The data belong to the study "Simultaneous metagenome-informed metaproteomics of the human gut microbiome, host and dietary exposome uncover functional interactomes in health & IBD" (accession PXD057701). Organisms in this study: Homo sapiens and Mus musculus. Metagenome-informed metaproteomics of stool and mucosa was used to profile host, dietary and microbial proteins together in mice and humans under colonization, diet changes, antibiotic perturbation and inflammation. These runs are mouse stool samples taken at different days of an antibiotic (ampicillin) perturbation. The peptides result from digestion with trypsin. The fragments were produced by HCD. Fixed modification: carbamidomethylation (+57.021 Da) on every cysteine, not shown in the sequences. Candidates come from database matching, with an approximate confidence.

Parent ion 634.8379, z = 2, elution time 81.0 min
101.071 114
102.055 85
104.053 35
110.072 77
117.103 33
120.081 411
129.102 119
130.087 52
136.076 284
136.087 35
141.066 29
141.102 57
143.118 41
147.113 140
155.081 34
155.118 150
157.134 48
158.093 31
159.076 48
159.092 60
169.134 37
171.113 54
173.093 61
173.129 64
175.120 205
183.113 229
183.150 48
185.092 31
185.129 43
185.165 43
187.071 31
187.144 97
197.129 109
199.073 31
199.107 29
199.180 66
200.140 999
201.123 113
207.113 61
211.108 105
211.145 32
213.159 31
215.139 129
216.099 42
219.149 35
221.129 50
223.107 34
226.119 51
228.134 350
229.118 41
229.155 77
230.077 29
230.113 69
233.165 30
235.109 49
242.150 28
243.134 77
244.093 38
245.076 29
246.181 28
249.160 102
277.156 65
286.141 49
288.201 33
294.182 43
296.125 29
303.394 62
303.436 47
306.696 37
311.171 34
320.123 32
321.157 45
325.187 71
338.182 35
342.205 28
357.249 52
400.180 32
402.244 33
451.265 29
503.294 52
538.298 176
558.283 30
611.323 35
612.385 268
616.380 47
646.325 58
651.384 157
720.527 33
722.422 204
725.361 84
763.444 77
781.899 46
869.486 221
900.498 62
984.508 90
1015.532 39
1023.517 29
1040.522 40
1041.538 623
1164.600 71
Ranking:
  NLGDFAISLYR (prob. 99%)
Calculated mass: 1267.6561 Da
Error: +4.1 ppm
Matched intensity: 55%
Cleavages seen: 9 of 10
Order taken from the database: N1-L2
Peak labels: y1 = 175.120, y2 = 338.182, y3 = 451.265, y4 = 538.298, y5 = 651.384, y6 = 722.422, y7 = 869.486, y8 = 984.508, y9 = 1041.538, b2 = 228.134, b4 = 400.180, y1-NH3 = 158.093, y2-NH3 = 321.157, y9-H2O = 1023.517, b2-NH3 = 211.108, a2 = 200.140, int. LG-CO = 143.118, int. AI-CO = 157.134, int. LG = 171.113, int. IS-CO = 173.129, int. IS-H2O = 183.113, int. AI = 185.129, int. IS = 201.123, int. LY-CO = 249.160, int. LY = 277.156, int. LGD = 286.141, int. GDF = 320.123, imm F = 120.081, imm Y = 136.076